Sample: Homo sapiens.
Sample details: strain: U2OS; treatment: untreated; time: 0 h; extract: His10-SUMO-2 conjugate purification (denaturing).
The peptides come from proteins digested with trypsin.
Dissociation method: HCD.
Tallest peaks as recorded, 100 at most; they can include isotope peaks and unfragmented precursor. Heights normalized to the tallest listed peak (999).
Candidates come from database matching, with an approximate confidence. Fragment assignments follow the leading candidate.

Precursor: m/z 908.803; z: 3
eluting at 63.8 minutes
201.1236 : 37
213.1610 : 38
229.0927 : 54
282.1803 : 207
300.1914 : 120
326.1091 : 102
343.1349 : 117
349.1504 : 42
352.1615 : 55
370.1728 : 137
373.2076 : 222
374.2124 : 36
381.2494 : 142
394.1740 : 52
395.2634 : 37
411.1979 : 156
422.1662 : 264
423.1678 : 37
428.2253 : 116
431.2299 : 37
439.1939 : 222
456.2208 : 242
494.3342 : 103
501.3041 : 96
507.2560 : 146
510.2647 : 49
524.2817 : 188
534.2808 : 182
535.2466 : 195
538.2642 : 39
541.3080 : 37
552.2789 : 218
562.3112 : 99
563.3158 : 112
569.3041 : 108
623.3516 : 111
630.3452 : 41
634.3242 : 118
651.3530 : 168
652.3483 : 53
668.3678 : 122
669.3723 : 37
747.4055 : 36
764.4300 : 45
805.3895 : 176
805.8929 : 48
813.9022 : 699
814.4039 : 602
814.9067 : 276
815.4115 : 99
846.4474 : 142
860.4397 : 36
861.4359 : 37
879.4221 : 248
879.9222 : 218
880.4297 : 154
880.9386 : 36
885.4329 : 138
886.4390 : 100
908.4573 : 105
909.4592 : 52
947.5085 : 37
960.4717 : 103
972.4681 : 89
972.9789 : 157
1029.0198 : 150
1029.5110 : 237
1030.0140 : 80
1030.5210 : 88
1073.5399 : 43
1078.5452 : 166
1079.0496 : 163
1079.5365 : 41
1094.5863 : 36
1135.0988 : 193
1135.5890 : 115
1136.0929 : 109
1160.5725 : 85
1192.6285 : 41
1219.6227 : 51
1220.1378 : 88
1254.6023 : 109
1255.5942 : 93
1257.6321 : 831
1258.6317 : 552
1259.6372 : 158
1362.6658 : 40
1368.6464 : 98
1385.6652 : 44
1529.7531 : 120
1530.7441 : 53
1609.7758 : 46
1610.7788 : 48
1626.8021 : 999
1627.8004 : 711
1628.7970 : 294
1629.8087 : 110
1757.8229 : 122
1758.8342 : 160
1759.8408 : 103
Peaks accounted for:
373.2076 → y3
501.3041 → y4
630.3452 → y5
960.4717 → y8
1073.5399 → y9
1160.5725 → y10
1257.6321 → y11
1385.6652 → y12
1529.7531 → y14
1626.8021 → y15
813.9022 → y15++
1757.8229 → y16
879.4221 → y16++
972.4681 → y18++
1029.0198 → y19++
1078.5452 → y20++
1135.0988 → y21++
229.0927 → b3
343.1349 → b4
456.2208 → b5
569.3041 → b6
668.3678 → b7
1368.6464 → y12-NH3
1609.7758 → y15-NH3
805.3895 → y15-NH3++
326.1091 → b4-NH3
439.1939 → b5-NH3
552.2789 → b6-NH3
651.3530 → b7-NH3
764.4300 → b8-NH3
428.2253 → a5
541.3080 → a6
201.1236 → int(IS)
213.1610 → int(LV)
282.1803 → int(VIS-H2O)
300.1914 → int(VIS)
370.1728 → int(PGSQ)
431.2299 → int(ISVM)
374.2124 → y3 isotope
669.3723 → b7 isotope
805.8929 → y15-NH3++ isotope
814.4039 → y15++ isotope
814.9067 → y15++ 2nd isotope
815.4115 → y15++ 3rd isotope
879.9222 → y16++ isotope
880.4297 → y16++ 2nd isotope
880.9386 → y16++ 3rd isotope
1079.0496 → y20++ isotope
1258.6317 → y11 isotope
1259.6372 → y11 2nd isotope
1530.7441 → y14 isotope
1610.7788 → y15-NH3 isotope
1627.8004 → y15 isotope
1628.7970 → y15 2nd isotope
1629.8087 → y15 3rd isotope
1758.8342 → y16 isotope
1759.8408 → y16 2nd isotope
Best candidate: GGNNLLVISVMPGSQPSLNSEEKPEK, secure
Mods: none; Molecular formula: C116H194N32O41S; Theoretical neutral mass: 2723.3800 Da; Matched intensity: 72%; Species: Homo sapiens; Precursor neutral mass: 2723.387 Da